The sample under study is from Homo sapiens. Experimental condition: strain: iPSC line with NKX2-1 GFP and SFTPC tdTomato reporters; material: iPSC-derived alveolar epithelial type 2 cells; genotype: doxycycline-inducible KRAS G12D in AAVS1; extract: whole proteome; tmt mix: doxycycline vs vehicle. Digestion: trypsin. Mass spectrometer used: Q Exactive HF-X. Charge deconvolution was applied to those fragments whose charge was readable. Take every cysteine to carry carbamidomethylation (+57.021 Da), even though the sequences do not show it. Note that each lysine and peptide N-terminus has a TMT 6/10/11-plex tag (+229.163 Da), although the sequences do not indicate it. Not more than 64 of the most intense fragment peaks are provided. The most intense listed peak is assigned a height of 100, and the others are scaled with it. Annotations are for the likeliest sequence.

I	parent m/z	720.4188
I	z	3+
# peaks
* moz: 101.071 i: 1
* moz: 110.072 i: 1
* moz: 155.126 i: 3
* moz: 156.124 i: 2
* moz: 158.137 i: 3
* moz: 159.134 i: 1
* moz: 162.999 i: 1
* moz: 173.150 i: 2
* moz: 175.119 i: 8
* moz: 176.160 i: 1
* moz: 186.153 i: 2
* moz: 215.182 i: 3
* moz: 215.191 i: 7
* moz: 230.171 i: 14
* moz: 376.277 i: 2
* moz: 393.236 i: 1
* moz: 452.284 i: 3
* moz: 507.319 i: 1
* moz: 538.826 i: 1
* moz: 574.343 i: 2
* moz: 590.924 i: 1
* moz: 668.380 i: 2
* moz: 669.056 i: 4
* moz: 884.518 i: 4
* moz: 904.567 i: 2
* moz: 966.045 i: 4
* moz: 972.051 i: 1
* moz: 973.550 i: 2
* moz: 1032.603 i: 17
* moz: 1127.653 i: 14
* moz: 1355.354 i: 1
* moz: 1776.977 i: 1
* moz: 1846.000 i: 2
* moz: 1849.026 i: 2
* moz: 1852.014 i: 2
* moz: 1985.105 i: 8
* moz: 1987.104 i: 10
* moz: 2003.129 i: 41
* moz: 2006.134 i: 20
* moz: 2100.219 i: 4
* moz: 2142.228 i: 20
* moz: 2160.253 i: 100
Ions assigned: 175.119 y1 +R; 452.284 y6++; 1032.603 y7 +E; 393.236 b1 +Y; 1127.653 b5; 230.171 cleaved tag
Best candidate: YYKVDENGKISR
Estimated probability: 90%
Other contenders: n/a
Elemental formula: C89[13C]12H162N21[15N]3O27
Precursor error: -0.4 ppm
Matched intensity: 18%
Order not fixed by the main ion series: Y2-D5, N7-S11